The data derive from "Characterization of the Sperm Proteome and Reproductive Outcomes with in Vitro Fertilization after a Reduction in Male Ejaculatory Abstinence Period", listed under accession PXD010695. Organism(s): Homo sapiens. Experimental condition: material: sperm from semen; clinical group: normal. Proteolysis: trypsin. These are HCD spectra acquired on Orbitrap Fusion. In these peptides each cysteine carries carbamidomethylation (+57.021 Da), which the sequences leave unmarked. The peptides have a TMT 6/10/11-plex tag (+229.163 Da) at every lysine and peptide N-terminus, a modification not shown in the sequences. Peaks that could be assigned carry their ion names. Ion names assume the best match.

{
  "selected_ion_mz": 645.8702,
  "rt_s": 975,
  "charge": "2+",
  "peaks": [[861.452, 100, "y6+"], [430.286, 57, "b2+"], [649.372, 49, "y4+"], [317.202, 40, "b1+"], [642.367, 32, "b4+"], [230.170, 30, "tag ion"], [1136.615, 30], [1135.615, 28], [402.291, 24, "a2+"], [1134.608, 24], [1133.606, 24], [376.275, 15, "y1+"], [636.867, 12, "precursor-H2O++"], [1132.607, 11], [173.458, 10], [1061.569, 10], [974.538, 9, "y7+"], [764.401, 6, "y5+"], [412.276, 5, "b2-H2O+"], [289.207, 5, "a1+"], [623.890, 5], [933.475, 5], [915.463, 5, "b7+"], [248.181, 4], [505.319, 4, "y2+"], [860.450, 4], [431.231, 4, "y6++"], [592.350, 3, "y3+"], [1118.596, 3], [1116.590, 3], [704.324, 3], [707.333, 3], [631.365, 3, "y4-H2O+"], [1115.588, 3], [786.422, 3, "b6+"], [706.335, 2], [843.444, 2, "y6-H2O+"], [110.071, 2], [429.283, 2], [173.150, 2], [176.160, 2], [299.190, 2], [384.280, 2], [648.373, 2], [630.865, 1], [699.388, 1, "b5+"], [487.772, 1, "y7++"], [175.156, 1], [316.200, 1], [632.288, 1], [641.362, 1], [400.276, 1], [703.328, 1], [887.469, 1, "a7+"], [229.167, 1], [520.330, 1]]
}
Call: SIPDGSEK (very strong)
Modifications: only the fixed ones | Matched intensity: 68% | Protein match: Hexokinase-1 (HK1, P19367) | Residues whose order the peaks leave open: none